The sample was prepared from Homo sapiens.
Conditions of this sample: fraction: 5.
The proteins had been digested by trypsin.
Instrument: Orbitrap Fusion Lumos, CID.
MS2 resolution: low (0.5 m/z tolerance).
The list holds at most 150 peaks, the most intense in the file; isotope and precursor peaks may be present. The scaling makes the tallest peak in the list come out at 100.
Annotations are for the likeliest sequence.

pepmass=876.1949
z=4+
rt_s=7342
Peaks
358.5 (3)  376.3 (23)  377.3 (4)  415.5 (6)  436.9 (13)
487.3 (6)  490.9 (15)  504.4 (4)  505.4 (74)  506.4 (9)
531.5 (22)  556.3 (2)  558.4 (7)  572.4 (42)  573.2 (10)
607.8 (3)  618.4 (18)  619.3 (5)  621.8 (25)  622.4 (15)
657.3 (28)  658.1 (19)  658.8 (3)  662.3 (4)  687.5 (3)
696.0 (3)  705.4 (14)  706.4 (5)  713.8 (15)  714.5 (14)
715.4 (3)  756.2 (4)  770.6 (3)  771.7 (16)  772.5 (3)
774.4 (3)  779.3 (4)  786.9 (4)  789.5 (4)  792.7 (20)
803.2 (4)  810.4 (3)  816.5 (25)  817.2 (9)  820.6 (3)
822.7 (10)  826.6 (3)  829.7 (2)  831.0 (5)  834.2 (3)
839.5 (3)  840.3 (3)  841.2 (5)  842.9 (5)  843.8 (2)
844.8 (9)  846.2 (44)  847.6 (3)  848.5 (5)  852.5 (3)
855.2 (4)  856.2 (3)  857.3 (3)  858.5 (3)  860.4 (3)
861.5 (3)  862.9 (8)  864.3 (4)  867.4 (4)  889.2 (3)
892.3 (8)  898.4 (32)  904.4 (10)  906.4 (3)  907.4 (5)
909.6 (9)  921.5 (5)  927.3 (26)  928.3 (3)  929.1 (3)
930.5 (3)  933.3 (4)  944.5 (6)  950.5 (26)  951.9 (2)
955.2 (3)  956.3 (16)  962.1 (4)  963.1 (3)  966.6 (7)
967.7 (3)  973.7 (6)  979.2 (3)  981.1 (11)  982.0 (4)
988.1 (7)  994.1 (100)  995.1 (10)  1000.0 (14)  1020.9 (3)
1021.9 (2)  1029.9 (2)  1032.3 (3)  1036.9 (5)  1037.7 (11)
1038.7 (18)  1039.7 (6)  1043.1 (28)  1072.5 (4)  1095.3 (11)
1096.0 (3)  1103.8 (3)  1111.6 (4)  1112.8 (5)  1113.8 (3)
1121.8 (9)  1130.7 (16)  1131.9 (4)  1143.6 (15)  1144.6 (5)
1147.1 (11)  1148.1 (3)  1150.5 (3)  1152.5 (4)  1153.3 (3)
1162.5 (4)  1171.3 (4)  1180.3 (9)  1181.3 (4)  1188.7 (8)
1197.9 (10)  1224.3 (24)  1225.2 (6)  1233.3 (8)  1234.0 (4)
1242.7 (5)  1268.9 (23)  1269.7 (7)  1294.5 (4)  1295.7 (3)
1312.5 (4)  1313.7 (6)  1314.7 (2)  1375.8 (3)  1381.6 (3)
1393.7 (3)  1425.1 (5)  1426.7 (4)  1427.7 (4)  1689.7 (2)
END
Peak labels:
| m/z | ion |
|---|---|
| 376.3 | y1+ |
| 505.4 | y2+ |
| 618.4 | y3+ |
| 705.4 | y4+ |
| 966.6 | y7+ |
| 1037.7 | y8+ |
| 842.9 | y14++ |
| 907.4 | y15++ |
| 981.1 | y16++ |
| 1038.7 | y17++ |
| 1095.3 | y18++ |
| 1130.7 | y19++ |
| 1180.3 | y20++ |
| 1393.7 | y23++ |
| 490.9 | b4++ |
| 1143.6 | b5+ |
| 572.4 | b5++ |
| 1242.7 | b6+ |
| 621.8 | b6++ |
| 1313.7 | b7+ |
| 657.3 | b7++ |
| 1426.7 | b8+ |
| 771.7 | b9++ |
| 909.6 | b11++ |
| 1147.1 | b15++ |
| 1197.9 | b16++ |
| 1233.3 | b17++ |
| 1268.9 | b18++ |
| 487.3 | y2-H2O+ |
| 687.5 | y4-H2O+ |
| 861.5 | y6-H2O+ |
| 898.4 | y15-H2O++ |
| 1224.3 | b17-H2O++ |
| 377.3 | y1+ isotope |
| 506.4 | y2+ isotope |
| 619.3 | y3+ isotope |
| 706.4 | y4+ isotope |
| 967.7 | y7+ isotope |
| 1144.6 | b5+ isotope |
| 1314.7 | b7+ isotope |
Best match: [+229.1629]-EK[+229.1629]LC[+47.9847]YVALDFEQEM[+15.9949]ATAASSSSLEK[+229.1629]
Probability correct: 90%
Other contenders: none close
Monoisotopic mass: 3500.7511 Da | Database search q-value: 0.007 | Precursor neutral mass: 3500.750 Da | Residues the ladder does not order: E1-K2, L3-C4, Q12-A15